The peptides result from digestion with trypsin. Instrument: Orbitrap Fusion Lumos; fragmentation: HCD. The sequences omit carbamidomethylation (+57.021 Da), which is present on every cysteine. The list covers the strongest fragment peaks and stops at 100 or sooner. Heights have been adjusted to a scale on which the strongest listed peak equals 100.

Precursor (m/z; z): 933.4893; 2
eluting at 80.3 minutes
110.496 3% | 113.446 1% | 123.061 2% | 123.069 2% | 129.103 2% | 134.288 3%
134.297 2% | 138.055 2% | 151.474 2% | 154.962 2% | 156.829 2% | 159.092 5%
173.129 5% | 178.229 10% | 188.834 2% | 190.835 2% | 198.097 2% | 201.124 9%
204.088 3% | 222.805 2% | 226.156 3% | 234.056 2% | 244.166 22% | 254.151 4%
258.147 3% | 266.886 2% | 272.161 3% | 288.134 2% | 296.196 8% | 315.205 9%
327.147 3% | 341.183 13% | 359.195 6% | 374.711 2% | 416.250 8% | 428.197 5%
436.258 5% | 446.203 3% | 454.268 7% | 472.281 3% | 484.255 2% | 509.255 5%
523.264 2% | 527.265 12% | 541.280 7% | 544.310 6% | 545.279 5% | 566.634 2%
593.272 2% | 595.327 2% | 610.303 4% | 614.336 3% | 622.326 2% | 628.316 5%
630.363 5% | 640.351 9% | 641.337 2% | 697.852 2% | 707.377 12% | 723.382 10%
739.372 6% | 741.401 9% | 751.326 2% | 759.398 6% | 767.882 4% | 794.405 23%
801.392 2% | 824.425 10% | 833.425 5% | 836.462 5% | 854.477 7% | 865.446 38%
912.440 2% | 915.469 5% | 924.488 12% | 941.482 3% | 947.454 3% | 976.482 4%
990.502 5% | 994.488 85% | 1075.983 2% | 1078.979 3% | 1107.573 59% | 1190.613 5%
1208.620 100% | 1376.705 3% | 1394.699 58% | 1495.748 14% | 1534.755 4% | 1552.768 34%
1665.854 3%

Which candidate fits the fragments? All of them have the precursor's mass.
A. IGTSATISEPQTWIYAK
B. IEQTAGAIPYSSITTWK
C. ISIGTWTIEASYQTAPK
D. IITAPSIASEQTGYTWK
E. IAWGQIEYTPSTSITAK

C fits best.

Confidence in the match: high
Fragment matches: y1-H2O+ at 129.103, imm. W at 159.092, a2+ at 173.129, b2+ at 201.124, y2-H2O+ at 226.156, y2+ at 244.166, int(IGT-H2O) at 254.151, int(SIG) at 258.147, int(IGT) at 272.161, int(TW) at 288.134, b3-H2O+ at 296.196, y3+ at 315.205, int(SIGT) at 359.195, y4+ at 416.250, int(GTWT) at 446.203, b5-H2O+ at 454.268, b5+ at 472.281, y5+ at 544.310, y10-H2O++ at 545.279, b6-H2O+ at 640.351, y12++ at 697.852, y6+ at 707.377, y13-H2O++ at 739.372, b7-H2O+ at 741.401, b7+ at 759.398, y14-H2O++ at 767.882, y7+ at 794.405, y15-H2O++ at 824.425, y15++ at 833.425, b8-H2O+ at 854.477, y8+ at 865.446, precursor-H2O++ at 924.488, y9-H2O+ at 976.482, y9+ at 994.488, y10+ at 1107.573, y11-H2O+ at 1190.613, y11+ at 1208.620, y12+ at 1394.699, y13+ at 1495.748, b14-NH3+ at 1534.755, y14+ at 1552.768, y15+ at 1665.854